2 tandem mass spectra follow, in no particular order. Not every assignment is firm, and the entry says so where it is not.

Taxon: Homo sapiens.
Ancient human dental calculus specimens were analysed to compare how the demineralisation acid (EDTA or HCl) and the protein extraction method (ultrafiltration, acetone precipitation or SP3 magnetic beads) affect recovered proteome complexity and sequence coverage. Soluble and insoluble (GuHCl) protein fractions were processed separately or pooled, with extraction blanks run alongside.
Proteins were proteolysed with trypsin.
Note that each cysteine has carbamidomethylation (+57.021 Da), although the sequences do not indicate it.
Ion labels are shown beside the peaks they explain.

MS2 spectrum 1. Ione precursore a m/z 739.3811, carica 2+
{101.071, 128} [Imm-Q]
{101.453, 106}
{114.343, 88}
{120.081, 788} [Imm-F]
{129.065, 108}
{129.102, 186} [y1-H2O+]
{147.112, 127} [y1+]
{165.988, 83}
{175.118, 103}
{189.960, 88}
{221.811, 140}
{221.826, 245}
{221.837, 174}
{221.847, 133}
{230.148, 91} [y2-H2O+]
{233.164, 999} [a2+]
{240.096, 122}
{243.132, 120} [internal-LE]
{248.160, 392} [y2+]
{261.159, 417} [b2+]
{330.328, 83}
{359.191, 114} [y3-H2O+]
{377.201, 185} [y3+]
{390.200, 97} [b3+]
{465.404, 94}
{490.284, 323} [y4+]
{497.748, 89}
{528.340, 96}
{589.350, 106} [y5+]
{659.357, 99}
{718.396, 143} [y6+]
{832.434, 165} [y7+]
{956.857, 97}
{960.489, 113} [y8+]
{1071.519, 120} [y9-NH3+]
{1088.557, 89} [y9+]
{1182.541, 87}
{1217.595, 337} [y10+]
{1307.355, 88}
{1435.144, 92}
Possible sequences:
* FLEQQNQ(deam)VLQ(deam)TK, 95%
Measured neutral mass: 1476.748 Da

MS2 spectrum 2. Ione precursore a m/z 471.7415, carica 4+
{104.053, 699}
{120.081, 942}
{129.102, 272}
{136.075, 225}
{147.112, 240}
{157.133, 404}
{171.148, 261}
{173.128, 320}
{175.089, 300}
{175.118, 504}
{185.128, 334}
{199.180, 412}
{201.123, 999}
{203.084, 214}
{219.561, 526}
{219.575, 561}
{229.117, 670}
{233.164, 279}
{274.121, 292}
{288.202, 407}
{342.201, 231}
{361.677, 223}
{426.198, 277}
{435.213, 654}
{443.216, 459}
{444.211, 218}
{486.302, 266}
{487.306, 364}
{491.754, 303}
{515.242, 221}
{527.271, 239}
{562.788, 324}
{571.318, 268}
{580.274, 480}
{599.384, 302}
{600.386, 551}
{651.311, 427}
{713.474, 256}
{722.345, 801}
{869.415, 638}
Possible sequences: none found
Measured neutral mass: 1882.937 Da